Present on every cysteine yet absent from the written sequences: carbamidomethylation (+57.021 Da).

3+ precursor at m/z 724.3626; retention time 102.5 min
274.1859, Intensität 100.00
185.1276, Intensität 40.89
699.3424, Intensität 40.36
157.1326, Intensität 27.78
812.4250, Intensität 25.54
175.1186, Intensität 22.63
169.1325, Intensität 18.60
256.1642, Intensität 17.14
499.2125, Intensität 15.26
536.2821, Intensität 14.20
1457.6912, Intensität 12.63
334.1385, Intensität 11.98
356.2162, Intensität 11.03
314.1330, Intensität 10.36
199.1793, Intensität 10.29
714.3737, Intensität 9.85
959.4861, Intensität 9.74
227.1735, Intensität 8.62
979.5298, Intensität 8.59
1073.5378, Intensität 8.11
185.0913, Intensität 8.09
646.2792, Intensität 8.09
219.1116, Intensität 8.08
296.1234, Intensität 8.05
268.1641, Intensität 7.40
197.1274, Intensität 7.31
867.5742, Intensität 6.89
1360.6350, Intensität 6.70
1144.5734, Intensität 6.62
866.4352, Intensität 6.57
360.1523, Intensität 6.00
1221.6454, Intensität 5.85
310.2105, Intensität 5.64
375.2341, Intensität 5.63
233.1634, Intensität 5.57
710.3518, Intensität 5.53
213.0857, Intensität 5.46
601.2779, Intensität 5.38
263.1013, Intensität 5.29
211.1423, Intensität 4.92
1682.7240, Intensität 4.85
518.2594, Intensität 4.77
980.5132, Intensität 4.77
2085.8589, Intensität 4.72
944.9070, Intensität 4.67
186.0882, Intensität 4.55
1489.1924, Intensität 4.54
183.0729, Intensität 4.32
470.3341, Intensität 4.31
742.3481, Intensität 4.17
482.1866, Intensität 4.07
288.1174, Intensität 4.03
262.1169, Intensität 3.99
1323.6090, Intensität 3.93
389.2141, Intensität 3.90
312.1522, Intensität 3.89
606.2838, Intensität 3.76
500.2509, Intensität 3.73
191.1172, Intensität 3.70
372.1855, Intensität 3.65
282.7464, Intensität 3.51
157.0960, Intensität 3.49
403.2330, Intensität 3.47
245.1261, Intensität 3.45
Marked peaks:
274.1859,y2
185.1276,b2
699.3424,y5
157.1326,a2
812.4250,y6
175.1186,y1
169.1325,int(PV-CO)
256.1642,b3
499.2125,int(PSEAN)
536.2821,y4
1457.6912,y12
334.1385,int(AFD)
314.1330,int(PSE)
714.3737,b7
959.4861,y7
1073.5378,y8
185.0913,int(PS)
646.2792,int(PSEANF)
219.1116,int(AF)
296.1234,int(PSE-H2O)
197.1274,int(PV)
1360.6350,y11
1144.5734,y9
360.1523,int(FDP)
375.2341,a4
213.0857,int(DP)
263.1013,int(FD)
518.2594,b5
186.0882,int(AN)
288.1174,int(SEA)
262.1169,int(NF)
389.2141,y3
312.1522,int(DPV)
500.2509,b5-H2O
191.1172,int(AF-CO)
372.1855,y3-NH3
157.0960,int(PS-CO)
403.2330,b4
Plausible peptides:
1. ALAFDPVPSEANFLYFDVR (99%)
Molecular formula: C103H147N23O29; Precursor error: -3.5 ppm; Explained intensity: 77%; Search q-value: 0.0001; Protein match: Histidinol-phosphate aminotransferase (hisC, A0A0K2G736); Protein's organism: Nitrospira moscoviensis

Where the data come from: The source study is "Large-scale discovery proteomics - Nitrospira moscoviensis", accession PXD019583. The sample was sourced from Nitrospira moscoviensis. Sample conditions: run type: fraction series; strain: M-1; genome: NZ_CP011801.1; material: cells; medium: NOB mineral salts medium with nitrite; setting: membrane bioreactor, steady state; extract: soluble protein fraction, high pH reversed-phase fractionated; fraction: high pH fraction 7. Proteins were digested with trypsin. Note that the instrument was Q Exactive.